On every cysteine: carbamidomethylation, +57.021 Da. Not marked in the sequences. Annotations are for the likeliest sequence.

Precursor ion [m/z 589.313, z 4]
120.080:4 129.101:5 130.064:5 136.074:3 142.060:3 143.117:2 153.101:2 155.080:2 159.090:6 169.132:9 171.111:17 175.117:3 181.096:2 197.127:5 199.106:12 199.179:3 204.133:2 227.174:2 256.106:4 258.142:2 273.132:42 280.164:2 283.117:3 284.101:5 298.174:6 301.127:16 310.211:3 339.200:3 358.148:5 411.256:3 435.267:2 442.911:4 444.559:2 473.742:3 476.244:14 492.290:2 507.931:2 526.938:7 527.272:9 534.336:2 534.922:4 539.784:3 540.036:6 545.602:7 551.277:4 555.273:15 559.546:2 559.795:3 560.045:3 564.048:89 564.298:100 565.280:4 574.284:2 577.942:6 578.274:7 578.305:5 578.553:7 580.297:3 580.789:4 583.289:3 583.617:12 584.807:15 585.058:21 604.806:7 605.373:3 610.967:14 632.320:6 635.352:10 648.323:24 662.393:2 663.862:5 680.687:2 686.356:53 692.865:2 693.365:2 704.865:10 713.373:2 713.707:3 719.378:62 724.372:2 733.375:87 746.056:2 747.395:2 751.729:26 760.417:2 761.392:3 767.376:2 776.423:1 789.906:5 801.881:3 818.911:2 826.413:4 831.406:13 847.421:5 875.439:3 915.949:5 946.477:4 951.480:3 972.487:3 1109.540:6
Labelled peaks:
mz,ion
492.290,y4
662.393,y6
663.862,y11²⁺
442.911,y11³⁺
789.906,y13²⁺
526.938,y13³⁺
847.421,y14²⁺
565.280,y14³⁺
915.949,y15²⁺
610.967,y15³⁺
972.487,y16²⁺
686.356,y17³⁺
719.378,y18³⁺
539.784,y18⁴⁺
751.729,y19³⁺
564.048,y19⁴⁺
199.106,b2
298.174,b3
411.256,b4
776.423,b7
476.244,b12³⁺
181.096,b2-H2O
280.164,b3-H2O
648.323,b11-H2O²⁺
704.865,b12-H2O²⁺
171.111,a2
584.807,prec-H2O⁴⁺
585.058,prec-NH3⁴⁺
310.211,int. PVL
120.080,imm(F)
527.272,y13³⁺ 13C
540.036,y18⁴⁺ 13C
564.298,y19⁴⁺ 13C
Candidate sequences:
- TPVLLHDHDERLHEAVFLRG (prob. 0.99)
Formula: C105H164N32O30
Protein match: Aminoacylase-1 (ACY1, Q03154)
Position in protein: 368-387
Taxon: Homo sapiens
Stretches of unproven order: H8-D9, E10-L12, H13-E14, A15-V16, F17-G20

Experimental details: The sample originates from Homo sapiens. Experimental condition: clinical group: histologically normal; time: adult; material: kidney; extract: SDS-PAGE gel protein fractionation; method: gel fractionation, LTQ Orbitrap Velos; fraction: 21. How were the ions fragmented? By HCD.